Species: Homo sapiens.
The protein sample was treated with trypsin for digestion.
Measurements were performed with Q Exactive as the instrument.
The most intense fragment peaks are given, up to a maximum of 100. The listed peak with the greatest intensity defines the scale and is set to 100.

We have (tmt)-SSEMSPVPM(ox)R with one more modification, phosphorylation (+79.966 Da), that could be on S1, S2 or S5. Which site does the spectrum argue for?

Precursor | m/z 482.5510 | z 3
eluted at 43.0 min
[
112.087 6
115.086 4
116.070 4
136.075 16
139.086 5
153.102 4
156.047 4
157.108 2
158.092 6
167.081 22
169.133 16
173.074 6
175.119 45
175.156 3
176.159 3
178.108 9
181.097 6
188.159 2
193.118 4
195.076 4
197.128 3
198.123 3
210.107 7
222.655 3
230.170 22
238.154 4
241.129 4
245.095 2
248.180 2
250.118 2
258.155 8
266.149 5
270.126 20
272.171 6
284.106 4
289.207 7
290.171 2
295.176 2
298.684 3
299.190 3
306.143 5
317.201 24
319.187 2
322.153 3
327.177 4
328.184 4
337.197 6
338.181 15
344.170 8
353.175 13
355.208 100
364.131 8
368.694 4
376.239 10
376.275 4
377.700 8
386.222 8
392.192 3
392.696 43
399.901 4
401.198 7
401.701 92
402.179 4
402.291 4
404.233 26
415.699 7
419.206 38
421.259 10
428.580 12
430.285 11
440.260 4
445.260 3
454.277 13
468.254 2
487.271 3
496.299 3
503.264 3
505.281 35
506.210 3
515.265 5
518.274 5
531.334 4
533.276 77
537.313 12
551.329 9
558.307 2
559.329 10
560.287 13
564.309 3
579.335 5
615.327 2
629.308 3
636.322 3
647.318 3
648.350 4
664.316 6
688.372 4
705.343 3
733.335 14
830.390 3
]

Position of the modification: S5. Written out: (tmt)-SSEMS(ph)PVPM(ox)R. Modification at S5 explains b2 at 404.233, b3 at 533.276 and b4 at 664.316; modification at S2 does not. There is a fit between b1 at 317.201, b2 at 404.233 and b3 at 533.276 and S5, and none between b1 at 317.201, b2 at 404.233 and b3 at 533.276 and S1.

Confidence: secure, 99%
Peak identities: y3-CH4SO (355.208), b3 (533.276), y1 (175.119), y3 (419.206), a3 (505.281), b2 (404.233), b1 (317.201), whole tag (230.170), b5-H3PO4 (733.335), y4-CH4SO (454.277), a2 (376.239), y5-CH4SO (551.329), y3-CH4SO 2+ (178.108), y2-CH4SO (258.155), b2-H2O (386.222), y3 2+ (210.107), a1 (289.207), y3-H2O (401.198), y1-NH3 (158.092), b4 (664.316), R-NH3 immonium (112.087), b3-H2O (515.265), y4 (518.274), y3-NH3 (402.179), a4 (636.322), b6-H3PO4 (830.390), y2 (322.153), y5 (615.327), y1-H2O (157.108)